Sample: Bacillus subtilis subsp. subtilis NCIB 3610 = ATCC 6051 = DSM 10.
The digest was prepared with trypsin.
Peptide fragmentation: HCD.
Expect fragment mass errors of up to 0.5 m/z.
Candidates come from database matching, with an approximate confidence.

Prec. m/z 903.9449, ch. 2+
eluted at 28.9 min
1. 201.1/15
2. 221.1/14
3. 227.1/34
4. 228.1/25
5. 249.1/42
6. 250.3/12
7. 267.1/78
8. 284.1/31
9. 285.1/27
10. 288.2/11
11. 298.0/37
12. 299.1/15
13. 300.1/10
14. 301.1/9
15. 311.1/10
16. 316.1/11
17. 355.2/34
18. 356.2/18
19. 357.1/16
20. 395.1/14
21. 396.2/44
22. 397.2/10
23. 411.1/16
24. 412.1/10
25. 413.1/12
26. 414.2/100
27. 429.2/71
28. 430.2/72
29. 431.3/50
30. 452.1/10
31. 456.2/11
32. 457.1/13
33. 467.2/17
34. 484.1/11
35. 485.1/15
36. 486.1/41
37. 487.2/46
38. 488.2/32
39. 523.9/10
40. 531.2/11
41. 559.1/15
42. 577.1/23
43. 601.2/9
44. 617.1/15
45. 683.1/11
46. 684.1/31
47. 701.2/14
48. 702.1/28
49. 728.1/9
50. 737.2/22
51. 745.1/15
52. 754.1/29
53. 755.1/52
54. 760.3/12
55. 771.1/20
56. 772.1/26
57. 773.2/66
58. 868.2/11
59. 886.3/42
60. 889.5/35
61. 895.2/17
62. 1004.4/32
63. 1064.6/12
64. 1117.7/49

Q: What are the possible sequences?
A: EHFYIIDEQNNTRK
Posterior probability: 99%
Next best: none found

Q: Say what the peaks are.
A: {"b(3)": 414.2, "b(2)": 267.1, "y(9)": 1117.7, "b(3)-H2O": 396.2, "b(2)-H2O": 249.1, "y(7)": 889.5, "y(8)": 1004.4, "b(4)": 577.1, "y(12)++": 771.1, "p-H2O++": 895.2, "y(6)": 760.3, "b(3)-H2O 13C": 397.2}

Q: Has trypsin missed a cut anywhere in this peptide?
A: 1, namely after R13.